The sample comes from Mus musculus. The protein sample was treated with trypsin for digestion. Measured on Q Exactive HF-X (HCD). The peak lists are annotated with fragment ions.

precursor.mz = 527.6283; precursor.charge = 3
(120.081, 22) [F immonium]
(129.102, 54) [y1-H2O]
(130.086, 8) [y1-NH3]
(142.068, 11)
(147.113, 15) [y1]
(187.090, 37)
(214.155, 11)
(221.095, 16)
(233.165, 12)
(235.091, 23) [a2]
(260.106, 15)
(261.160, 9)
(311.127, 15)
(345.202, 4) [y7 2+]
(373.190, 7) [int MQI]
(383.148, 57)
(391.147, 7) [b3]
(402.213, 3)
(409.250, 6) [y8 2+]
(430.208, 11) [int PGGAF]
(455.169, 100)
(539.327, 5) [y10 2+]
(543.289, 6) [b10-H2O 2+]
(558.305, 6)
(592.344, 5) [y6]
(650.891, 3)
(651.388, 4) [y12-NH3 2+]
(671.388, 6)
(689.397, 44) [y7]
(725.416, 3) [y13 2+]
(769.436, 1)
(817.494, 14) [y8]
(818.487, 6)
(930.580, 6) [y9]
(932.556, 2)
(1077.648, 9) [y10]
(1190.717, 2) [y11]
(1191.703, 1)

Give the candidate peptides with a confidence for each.
MMQIFIKPGGAFIK - 99%

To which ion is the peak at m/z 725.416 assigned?
The peak at m/z 725.416 belongs to y13 2+, i.e. the last 13 residues (MQIFIKPGGAFIK), charge 2+.

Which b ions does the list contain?
b3.